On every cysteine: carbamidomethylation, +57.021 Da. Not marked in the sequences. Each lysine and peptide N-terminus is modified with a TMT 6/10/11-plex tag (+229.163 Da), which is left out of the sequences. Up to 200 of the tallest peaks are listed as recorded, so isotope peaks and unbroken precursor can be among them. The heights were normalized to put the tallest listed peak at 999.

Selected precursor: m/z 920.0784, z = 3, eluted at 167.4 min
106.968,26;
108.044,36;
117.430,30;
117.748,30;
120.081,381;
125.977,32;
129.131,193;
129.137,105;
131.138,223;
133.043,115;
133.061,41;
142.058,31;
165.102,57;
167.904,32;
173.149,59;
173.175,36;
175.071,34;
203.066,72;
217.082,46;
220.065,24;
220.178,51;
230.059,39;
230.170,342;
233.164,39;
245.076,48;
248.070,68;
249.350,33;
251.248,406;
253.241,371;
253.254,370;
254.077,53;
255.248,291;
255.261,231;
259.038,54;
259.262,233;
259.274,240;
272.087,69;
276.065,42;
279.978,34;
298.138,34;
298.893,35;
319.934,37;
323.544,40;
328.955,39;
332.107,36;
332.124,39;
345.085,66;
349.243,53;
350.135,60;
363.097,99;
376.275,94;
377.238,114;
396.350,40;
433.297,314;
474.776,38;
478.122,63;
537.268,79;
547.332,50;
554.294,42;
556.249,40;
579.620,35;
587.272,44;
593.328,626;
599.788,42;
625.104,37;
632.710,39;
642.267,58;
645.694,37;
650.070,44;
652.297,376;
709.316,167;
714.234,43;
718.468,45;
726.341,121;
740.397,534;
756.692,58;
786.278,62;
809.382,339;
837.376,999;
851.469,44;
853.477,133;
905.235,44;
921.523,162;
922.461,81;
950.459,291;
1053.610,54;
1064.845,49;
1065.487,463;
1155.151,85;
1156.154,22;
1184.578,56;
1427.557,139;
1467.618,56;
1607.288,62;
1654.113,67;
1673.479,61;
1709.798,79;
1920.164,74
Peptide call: FCDGQIDCSDFSDELFCGK
How sure: 0.99
Theoretical neutral mass: 2757.2126 Da; Share of listed intensity explained: 58%; Backbone bonds with an ion: 13 of 18; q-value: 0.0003; Protein's organism: Mytilus galloprovincialis; Precursor neutral mass: 2757.213 Da; Residues the ladder does not order: C8-F11, S12-E14
Fragment matches: y1+ at 376.275; y2+ at 433.297; y3+ at 593.328; y4+ at 740.397; y5+ at 853.477; y8+ at 1184.578; b1+ at 377.238; b2+ at 537.268; b3+ at 652.297; b4+ at 709.316; b5+ at 837.376; b6+ at 950.459; b7+ at 1065.487; a1+ at 349.243; a5+ at 809.382; a6+ at 922.461; int. SD-CO at 175.071; int. SD at 203.066; int. DE-CO at 217.082; int. CS-H2O at 230.059; int. DE at 245.076; int. CS at 248.070; int. CD at 276.065; int. SDE at 332.107; int. SDF-H2O at 332.124; int. DCS-H2O at 345.085; int. SDF at 350.135; int. DCS at 363.097; int. DCSD at 478.122; immonium F at 120.081; immonium C(cam) at 133.043; intact tag at 230.170; tag reporter at 129.131; tag reporter at 129.137; tag reporter at 131.138

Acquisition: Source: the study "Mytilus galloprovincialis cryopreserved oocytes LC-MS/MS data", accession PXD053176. Sampled organism(s): Mytilus galloprovincialis. Recorded for this sample: material: oocytes; multiplexed conditions: seawater control, DMSO 1.5 M, ethylene glycol 1.5 M, each cryoprotectant with flash freezing or monitored slow freezing; fraction: 4. The digesting enzyme was trypsin. Source instrument: LTQ Orbitrap Elite.